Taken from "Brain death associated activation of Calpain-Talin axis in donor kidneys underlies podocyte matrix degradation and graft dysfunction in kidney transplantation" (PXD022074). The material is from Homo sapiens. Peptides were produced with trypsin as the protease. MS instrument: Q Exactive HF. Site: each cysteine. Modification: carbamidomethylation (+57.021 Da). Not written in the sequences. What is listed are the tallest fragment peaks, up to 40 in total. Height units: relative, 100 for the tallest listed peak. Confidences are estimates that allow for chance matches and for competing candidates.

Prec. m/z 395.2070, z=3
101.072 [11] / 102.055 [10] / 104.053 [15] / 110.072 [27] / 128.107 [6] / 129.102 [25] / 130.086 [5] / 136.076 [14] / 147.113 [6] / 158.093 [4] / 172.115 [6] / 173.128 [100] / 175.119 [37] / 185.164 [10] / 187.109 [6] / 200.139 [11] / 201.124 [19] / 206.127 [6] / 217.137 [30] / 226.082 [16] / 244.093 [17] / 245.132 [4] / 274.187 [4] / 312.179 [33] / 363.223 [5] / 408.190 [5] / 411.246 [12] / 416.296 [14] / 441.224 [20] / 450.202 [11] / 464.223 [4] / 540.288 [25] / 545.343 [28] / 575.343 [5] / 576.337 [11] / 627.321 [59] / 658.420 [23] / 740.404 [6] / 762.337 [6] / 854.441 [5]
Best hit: TVENLSVEHR, 99%
Modified residues: none; Chemical formula: C49H82N16O18; Calculated mass: 1182.5993 Da; Intensity explained: 58%; Cleavages seen: 8 of 9; From protein: Espin (ESPN, B1AK53); Residues: 326-335; Species: Homo sapiens; Precursor neutral mass: 1182.599 Da
Ion assignments:
102.055 imm. E
110.072 imm. H
158.093 y1-NH3
173.128 a2
175.119 y1
187.109 int(SV)
201.124 b2
226.082 int(EN-H2O)
244.093 int(EN)
312.179 y2
441.224 y3
540.288 y4
627.321 y5
740.404 y6
854.441 y7